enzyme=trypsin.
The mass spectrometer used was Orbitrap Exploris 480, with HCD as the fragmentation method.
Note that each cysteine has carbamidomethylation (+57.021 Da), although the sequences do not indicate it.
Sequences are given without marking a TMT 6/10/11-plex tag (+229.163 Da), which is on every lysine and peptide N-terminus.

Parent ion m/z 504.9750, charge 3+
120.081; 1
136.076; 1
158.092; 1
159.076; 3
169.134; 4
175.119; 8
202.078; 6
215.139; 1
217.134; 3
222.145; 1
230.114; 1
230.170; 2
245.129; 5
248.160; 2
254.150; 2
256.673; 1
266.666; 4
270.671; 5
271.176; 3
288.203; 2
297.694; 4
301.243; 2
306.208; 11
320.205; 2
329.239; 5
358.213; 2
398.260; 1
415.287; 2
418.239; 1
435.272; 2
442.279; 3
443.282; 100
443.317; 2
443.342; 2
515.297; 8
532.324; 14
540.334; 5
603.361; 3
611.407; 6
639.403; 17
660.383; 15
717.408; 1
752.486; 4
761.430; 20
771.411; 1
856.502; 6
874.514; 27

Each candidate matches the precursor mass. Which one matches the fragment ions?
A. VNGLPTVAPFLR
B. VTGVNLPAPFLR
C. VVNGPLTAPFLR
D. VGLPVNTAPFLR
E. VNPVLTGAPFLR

The answer is E. Matched b and y ions by option: 8 for A, 7 for B, 7 for C, 7 for D and 14 for E.

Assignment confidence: 99%
Assigned peaks: {"120.081": "imm. F", "158.092": "y1-NH3", "159.076": "TG internal", "175.119": "y1", "215.139": "LT internal", "217.134": "PF-CO internal", "230.114": "TGA internal", "230.170": "cleaved tag", "245.129": "PF internal", "266.666": "y4^2", "271.176": "y2-NH3", "288.203": "y2", "301.243": "a1", "329.239": "b1", "358.213": "PFL internal", "415.287": "a2", "435.272": "y3", "443.282": "b2", "515.297": "y4-NH3", "532.324": "y4", "540.334": "b3", "603.361": "y5", "611.407": "a4", "639.403": "b4", "660.383": "y6", "752.486": "b5", "761.430": "y7", "856.502": "y8-H2O", "874.514": "y8"}